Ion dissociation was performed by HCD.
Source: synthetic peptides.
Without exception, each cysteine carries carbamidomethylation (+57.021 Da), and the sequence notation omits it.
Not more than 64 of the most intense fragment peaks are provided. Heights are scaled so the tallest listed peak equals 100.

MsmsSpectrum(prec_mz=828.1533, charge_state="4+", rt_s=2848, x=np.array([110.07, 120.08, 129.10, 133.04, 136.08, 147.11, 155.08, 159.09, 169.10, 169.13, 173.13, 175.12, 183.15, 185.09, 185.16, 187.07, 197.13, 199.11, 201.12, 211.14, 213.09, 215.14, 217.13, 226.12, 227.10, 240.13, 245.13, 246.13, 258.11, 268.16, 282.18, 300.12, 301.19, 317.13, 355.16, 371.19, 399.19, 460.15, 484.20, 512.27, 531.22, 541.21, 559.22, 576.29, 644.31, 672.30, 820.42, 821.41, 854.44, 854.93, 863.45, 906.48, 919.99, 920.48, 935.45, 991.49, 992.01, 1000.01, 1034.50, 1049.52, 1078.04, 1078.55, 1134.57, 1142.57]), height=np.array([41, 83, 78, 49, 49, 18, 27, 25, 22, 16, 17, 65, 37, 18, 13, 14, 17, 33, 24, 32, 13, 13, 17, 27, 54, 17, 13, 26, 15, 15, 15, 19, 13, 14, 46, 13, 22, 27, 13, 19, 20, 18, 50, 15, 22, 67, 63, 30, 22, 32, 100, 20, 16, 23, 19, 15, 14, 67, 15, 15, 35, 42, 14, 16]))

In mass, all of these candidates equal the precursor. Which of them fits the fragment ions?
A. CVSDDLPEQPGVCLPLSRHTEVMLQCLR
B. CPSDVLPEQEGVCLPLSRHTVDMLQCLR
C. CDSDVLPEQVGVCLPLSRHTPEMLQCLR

Candidate B.

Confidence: 99%
Explained peaks: 863.45 is y14 2+, 1000.01 is y16 2+, 672.30 is b6, 175.12 is y1, 820.42 is y6, 227.10 is int. PE, 559.22 is b5, 133.04 is a1, 355.16 is int. PEQ, 110.07 is imm H, 183.15 is int. LP-CO, 1078.04 is y18 2+, 199.11 is int. PE-CO, 854.93 is y14-NH3 2+, 211.14 is int. LP, 460.15 is b4, 201.12 is int. LS, 920.48 is y15 2+ iso1, 399.19 is int. PSDV, 854.44 is y14-H2O 2+, 644.31 is a6, 531.22 is a5, 300.12 is int. PSD, 935.45 is y7, 512.27 is int. PSDVL, 541.21 is b5-H2O, 185.09 is int. PS, 173.13 is int. LS-CO, 1142.57 is y19 2+, 919.99 is y15 2+, 1049.52 is y17 2+, 258.11 is int. EQ, 991.49 is y16-NH3 2+, 576.29 is y4, 1034.50 is y8, 187.07 is int. EG, 317.13 is a3, 484.20 is int. PEQE